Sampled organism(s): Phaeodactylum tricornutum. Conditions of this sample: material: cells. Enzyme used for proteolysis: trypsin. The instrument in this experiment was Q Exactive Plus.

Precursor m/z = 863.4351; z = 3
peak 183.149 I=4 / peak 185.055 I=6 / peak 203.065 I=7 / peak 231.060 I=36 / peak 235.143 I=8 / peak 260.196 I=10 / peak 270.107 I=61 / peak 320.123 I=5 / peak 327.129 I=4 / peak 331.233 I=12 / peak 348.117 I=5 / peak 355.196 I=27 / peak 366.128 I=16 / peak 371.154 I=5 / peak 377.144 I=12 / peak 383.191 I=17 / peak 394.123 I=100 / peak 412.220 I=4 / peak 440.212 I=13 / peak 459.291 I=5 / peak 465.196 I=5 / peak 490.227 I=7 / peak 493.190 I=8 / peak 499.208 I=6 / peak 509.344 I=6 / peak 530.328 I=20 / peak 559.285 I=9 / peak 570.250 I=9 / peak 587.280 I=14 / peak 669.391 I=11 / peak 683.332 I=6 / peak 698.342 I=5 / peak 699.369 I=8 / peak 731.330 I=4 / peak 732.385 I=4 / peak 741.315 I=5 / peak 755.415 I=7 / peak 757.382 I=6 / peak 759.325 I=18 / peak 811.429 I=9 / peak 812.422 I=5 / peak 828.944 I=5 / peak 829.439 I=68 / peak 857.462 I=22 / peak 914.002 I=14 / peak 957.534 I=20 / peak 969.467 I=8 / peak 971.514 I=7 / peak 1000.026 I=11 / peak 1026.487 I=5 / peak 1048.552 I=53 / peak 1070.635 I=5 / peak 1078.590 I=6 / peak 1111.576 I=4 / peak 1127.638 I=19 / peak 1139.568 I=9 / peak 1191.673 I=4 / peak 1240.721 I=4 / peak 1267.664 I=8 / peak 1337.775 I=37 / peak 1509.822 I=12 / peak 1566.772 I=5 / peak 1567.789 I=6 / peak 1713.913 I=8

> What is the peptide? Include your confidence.
DDYVPGDIGFD[Carbamidomethyl]PLGLKPSDAQALK - high, 90%

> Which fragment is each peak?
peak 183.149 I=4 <n/a> / peak 185.055 I=6 <n/a> / peak 203.065 I=7 <a_2> / peak 231.060 I=36 <b_2> / peak 235.143 I=8 <n/a> / peak 260.196 I=10 <y_2> / peak 270.107 I=61 <internal-D[Carbamidomethyl]P> / peak 320.123 I=5 <internal-FD[Carbamidomethyl]> / peak 327.129 I=4 <n/a> / peak 331.233 I=12 <y_3> / peak 348.117 I=5 <n/a> / peak 355.196 I=27 <n/a> / peak 366.128 I=16 <a_3> / peak 371.154 I=5 <internal-PSDA> / peak 377.144 I=12 <internal-GFD[Carbamidomethyl]> / peak 383.191 I=17 <internal-D[Carbamidomethyl]PL> / peak 394.123 I=100 <b_3> / peak 412.220 I=4 <n/a> / peak 440.212 I=13 <internal-D[Carbamidomethyl]PLG> / peak 459.291 I=5 <y_4> / peak 465.196 I=5 <a_4> / peak 490.227 I=7 <internal-IGFD[Carbamidomethyl]> / peak 493.190 I=8 <b_4> / peak 499.208 I=6 <n/a> / peak 509.344 I=6 <internal-PLGLK> / peak 530.328 I=20 <y_5> / peak 559.285 I=9 <n/a> / peak 570.250 I=9 <internal-PSDAQA> / peak 587.280 I=14 <internal-PGDIGF> / peak 669.391 I=11 <y_13++> / peak 683.332 I=6 <n/a> / peak 698.342 I=5 <n/a> / peak 699.369 I=8 <n/a> / peak 731.330 I=4 <n/a> / peak 732.385 I=4 <y_7> / peak 741.315 I=5 <n/a> / peak 755.415 I=7 <y_14++> / peak 757.382 I=6 <n/a> / peak 759.325 I=18 <n/a> / peak 811.429 I=9 <y_8-H2O> / peak 812.422 I=5 <n/a> / peak 828.944 I=5 <y_15++> / peak 829.439 I=68 <y_8> / peak 857.462 I=22 <y_16++> / peak 914.002 I=14 <y_17++> / peak 957.534 I=20 <y_9> / peak 969.467 I=8 <n/a> / peak 971.514 I=7 <y_18++> / peak 1000.026 I=11 <y_19++> / peak 1026.487 I=5 <n/a> / peak 1048.552 I=53 <y_20++> / peak 1070.635 I=5 <n/a> / peak 1078.590 I=6 <n/a> / peak 1111.576 I=4 <n/a> / peak 1127.638 I=19 <y_11> / peak 1139.568 I=9 <n/a> / peak 1191.673 I=4 <n/a> / peak 1240.721 I=4 <y_12> / peak 1267.664 I=8 <n/a> / peak 1337.775 I=37 <y_13> / peak 1509.822 I=12 <y_14> / peak 1566.772 I=5 <n/a> / peak 1567.789 I=6 <n/a> / peak 1713.913 I=8 <y_16>

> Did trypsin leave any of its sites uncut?
No.

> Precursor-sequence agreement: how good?
Calculation gives m/z 863.4341, hence an error of +1.1 ppm.